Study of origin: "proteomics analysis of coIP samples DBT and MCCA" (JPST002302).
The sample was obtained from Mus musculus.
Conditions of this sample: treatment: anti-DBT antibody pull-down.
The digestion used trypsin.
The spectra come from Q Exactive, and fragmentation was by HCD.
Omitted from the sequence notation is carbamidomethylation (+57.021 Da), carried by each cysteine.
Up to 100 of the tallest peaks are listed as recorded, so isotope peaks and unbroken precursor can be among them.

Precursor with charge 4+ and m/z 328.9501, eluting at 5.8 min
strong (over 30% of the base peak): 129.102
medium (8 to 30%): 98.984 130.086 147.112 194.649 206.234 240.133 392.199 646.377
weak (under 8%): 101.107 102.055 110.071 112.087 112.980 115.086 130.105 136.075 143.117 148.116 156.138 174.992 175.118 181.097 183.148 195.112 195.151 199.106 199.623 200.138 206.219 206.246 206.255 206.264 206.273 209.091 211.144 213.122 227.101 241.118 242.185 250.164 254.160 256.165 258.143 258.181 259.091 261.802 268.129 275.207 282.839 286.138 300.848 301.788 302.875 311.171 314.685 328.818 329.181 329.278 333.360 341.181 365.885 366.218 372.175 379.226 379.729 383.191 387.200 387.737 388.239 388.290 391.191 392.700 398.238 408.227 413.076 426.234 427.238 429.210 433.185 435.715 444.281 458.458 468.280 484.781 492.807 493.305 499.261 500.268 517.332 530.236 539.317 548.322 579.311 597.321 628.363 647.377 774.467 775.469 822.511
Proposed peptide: AKEPIKEELKK
Estimated probability: 99%
Modifications: none; Calculated mass: 1311.7762 Da; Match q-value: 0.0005; Observed mass: 1311.771 Da; Order not fixed by the main ion series: A1-K2
Marked peaks: y1-H2O at 129.10, y1 at 147.11, y1-NH3 at 130.09, y3++ at 194.65, y5 at 646.38, E immonium at 102.06, y2 at 275.21, b2 at 200.14, y8++ at 492.81, y6-NH3++ at 379.23, y6++ at 387.74, y1-H2O isotope at 130.11, y5-H2O at 628.36, y3 at 388.29, y7++ at 444.28, y5-H2O++ at 314.69, b4 at 426.23, y9-H2O++ at 548.32, y6 at 774.47, b3-H2O at 311.17, internal IKEE at 500.27, y4-H2O++ at 250.16, internal PIKEE at 597.32, a4 at 398.24, y5 isotope at 647.38, y6++ isotope at 388.24, y2-NH3 at 258.18, y3++ isotope at 195.15, b5 at 539.32, y8++ isotope at 493.31, K immonium at 101.11, internal KEPI at 468.28, b4-H2O at 408.23, y6-NH3++ isotope at 379.73, y4 at 517.33, y1 isotope at 148.12, internal EEL at 372.18, b4 isotope at 427.24